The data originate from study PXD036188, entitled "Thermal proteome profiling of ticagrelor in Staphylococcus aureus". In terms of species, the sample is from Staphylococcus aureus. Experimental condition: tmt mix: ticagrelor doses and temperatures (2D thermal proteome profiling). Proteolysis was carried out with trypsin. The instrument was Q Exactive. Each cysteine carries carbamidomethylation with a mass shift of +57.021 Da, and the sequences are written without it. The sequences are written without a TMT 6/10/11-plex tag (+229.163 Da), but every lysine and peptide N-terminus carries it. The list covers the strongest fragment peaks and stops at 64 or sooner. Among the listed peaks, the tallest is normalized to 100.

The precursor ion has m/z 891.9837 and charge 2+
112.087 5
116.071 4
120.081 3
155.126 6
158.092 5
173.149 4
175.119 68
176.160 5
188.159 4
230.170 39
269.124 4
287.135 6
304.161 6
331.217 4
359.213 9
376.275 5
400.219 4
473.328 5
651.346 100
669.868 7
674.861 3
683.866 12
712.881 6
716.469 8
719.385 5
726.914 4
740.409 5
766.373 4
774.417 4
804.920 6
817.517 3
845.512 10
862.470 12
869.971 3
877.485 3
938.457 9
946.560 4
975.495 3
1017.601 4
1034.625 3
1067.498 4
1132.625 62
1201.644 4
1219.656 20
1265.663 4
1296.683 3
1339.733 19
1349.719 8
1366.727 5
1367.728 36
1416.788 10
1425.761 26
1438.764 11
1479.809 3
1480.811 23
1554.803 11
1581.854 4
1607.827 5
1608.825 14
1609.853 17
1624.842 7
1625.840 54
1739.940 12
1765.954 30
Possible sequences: {"EKETADSFIER": 0.99}
Elemental formula: C72[13C]8H129N17[15N]2O26; Calculated monoisotopic mass: 1781.9565 Da; Precursor mass error: -2.1 ppm; Intensity explained: 52%; Bonds covered: 10 of 10; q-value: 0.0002; Precursor neutral mass: 1781.953 Da
Peaks accounted for: 112.087 = R-NH3 immonium, 120.081 = F immonium, 158.092 = y1-NH3+, 175.119 = y1+, 230.170 = tag ion, 287.135 = y2-NH3+, 304.161 = y2+, 331.217 = a1+, 359.213 = b1+, 400.219 = y3-NH3+, 651.346 = y5+, 674.861 = b8-H2O++, 683.866 = b8++, 712.881 = y10++, 716.469 = b2+, 740.409 = b9++, 766.373 = y6+, 817.517 = a3+, 845.512 = b3+, 938.457 = y8+, 946.560 = b4+, 1017.601 = b5+, 1067.498 = y9+, 1132.625 = b6+, 1201.644 = b7-H2O+, 1219.656 = b7+, 1366.727 = b8+, 1479.809 = b9+